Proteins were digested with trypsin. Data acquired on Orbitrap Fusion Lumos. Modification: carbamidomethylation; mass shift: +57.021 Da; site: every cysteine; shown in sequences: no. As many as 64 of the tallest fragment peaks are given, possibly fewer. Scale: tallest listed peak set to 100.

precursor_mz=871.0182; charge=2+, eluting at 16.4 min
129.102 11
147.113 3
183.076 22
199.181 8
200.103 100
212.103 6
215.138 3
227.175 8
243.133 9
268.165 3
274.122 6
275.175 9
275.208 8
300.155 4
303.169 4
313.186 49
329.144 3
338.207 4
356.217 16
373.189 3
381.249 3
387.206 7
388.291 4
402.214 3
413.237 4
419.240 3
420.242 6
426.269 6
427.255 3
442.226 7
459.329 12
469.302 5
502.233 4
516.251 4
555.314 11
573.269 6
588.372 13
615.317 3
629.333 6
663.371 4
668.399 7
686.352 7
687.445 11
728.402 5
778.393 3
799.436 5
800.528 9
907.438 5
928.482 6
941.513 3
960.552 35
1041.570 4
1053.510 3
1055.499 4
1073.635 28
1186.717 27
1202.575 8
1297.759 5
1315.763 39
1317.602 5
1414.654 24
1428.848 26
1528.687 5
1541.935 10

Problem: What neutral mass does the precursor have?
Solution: From (m/z − 1.00728) × 2 we get 1740.022 Da.

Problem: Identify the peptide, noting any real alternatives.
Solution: AQIIELLCIVEALKK (confidence 99%)

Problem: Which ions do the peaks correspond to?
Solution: y1-H2O 129.102, y1 147.113, b2-NH3 183.076, internal II-CO 199.181, b2 200.103, internal IE-CO 215.138, internal II 227.175, internal IE 243.133, internal LC 274.122, y2 275.208, internal VEA 300.155, b3 313.186, internal IIE-H2O 338.207, internal IIE 356.217, internal CIV 373.189, internal LLC 387.206, y3 388.291, internal IVEA 413.237, b4 426.269, y4 459.329, internal IIEL 469.302, internal CIVE 502.233, internal ELLC 516.251, b5 555.314, y5 588.372, b6 668.399, y6 687.445, y7 800.528, b8 941.513, y8 960.552, y9 1073.635, y10 1186.717, y11-H2O 1297.759, y11 1315.763, y12 1428.848, y13 1541.935